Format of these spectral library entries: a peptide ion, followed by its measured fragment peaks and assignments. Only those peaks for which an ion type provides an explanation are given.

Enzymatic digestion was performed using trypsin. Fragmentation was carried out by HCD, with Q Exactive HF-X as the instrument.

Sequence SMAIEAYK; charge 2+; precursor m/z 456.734
{104.05, 84} <imm. M>
{129.10, 165} <y1-H2O>
{130.09, 120} <y1-NH3>
{136.08, 279} <imm. Y>
{147.11, 179} <y1>
{157.14, 120} <int(AI-CO)>
{185.13, 136} <int(AI)>
{191.09, 1000} <a2>
{201.09, 40} <int(EA)>
{219.08, 396} <b2>
{290.12, 116} <b3>
{310.18, 246} <y2>
{314.18, 182} <int(AIE)>
{381.22, 190} <y3>
{385.21, 204} <int(AIEA)>
{492.25, 62} <y4-H2O>
{510.26, 240} <y4>
{623.35, 230} <y5>
{694.39, 956} <y6>
{825.43, 45} <y7>
Estimated probability: 99%

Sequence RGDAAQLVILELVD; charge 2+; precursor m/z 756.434
{102.06, 112} <imm. E>
{185.17, 111} <int(LV-CO)>
{199.18, 237} <int(IL-CO)>
{213.16, 165} <int(LV)>
{215.14, 77} <int(LE-CO)>
{227.18, 212} <int(IL)>
{233.12, 219} <y2>
{243.14, 401} <int(LE)>
{356.22, 297} <int(ILE)>
{356.69, 153} <b7^2>
{406.23, 663} <b8^2>
{455.29, 64} <int(VILE)>
{462.77, 1000} <b9^2>
{519.31, 624} <b10^2>
{583.84, 327} <b11^2>
{599.30, 80} <b6>
{712.38, 157} <b7>
{811.45, 653} <b8>
{924.54, 667} <b9>
{1037.63, 180} <b10>
{1166.67, 609} <b11>
{1279.76, 226} <b12>
Estimated probability: 99%

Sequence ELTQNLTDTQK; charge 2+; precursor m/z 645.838
{101.07, 150} <imm. Q>
{129.10, 428} <y1-H2O>
{147.11, 341} <y1>
{212.11, 148} <int(TQ-H2O)>
{215.14, 1000} <a2>
{225.13, 210} <b2-H2O>
{230.12, 456} <int(TQ)>
{243.14, 305} <b2>
{275.17, 125} <y2>
{326.18, 657} <b3-H2O>
{376.22, 334} <y3>
{465.24, 118} <y8-H2O^2>
{491.25, 309} <y4>
{516.26, 132} <y9-NH3^2>
{592.30, 703} <y5>
{681.37, 116} <b6-H2O>
{705.39, 411} <y6>
{802.41, 148} <y7-NH3>
{819.43, 771} <y7>
{930.47, 232} <y8-NH3>
{947.49, 198} <y8>
{1048.54, 484} <y9>
Estimated probability: 99%

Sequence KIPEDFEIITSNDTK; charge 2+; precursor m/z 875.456
{120.08, 363} <imm. F>
{129.10, 1000} <y1-H2O>
{147.11, 93} <y1>
{242.19, 156} <b2>
{248.16, 249} <y2>
{342.13, 157} <int(PED)>
{618.24, 158} <int(PEDFE)>
{665.32, 243} <y6>
{731.33, 156} <int(PEDFEI)>
{754.87, 864} <y13^2>
{778.40, 226} <y7>
{891.49, 138} <y8>
{1020.53, 101} <y9>
{1167.60, 99} <y10>
{1282.63, 139} <y11>
{1508.73, 498} <y13>
Estimated probability: 90%